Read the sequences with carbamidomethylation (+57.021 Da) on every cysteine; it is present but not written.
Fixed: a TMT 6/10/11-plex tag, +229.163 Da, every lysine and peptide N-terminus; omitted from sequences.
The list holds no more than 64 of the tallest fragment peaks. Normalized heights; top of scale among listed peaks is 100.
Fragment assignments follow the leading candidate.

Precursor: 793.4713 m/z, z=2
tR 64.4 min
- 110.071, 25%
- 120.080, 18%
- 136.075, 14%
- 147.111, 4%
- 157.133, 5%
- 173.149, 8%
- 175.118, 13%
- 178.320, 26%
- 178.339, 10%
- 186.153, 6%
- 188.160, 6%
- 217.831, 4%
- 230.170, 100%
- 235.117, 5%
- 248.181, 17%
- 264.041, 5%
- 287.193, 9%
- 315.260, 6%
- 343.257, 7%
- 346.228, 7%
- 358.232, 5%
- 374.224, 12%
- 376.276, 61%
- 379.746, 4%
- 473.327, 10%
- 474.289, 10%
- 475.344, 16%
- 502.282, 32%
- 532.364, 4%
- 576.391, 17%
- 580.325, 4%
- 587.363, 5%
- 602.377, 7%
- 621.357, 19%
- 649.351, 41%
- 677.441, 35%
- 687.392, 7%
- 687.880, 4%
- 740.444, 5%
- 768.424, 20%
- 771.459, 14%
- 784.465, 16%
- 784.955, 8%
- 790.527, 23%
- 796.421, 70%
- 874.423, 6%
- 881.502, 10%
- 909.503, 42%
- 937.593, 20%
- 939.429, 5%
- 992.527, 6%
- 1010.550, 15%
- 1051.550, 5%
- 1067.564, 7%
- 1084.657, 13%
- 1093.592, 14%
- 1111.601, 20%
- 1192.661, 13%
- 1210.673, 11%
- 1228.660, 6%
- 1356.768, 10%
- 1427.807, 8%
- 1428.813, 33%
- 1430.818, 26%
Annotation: 230.170 whole tag, 796.421 b5, 376.276 y1, 909.503 b6, 649.351 b4, 677.441 y4, 502.282 b3, 790.527 y5, 768.424 a5, 1111.601 b8, 937.593 y6, 621.357 a4, 120.080 imm. F, 576.391 y3, 784.465 parent-H2O++, 475.344 y2, 1010.550 b7, 1093.592 b8-H2O, 1084.657 y7, 1192.661 b9-H2O, 374.224 b2, 1210.673 b9, 474.289 a3, 287.193 b1, 784.955 parent-NH3++, 346.228 a2
Proposed peptide: GSQFFITTVK 99%
Modifications: only the fixed ones | Elemental formula: C69[13C]8H122N14[15N]2O19 | Mass error: -0.0 ppm | Cleavages seen: 9 of 9 | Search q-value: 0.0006 | Protein's organism: Homo sapiens | Observed mass: 1584.928 Da | Cleavage: one end was not made by the enzyme | Order taken from the database: none

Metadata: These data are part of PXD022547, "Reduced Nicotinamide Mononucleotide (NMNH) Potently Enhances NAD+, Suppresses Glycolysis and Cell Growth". The material is from Homo sapiens. The proteins underwent trypsin digestion. The fragmentation method was HCD, and the measurements were made on Orbitrap Fusion Lumos.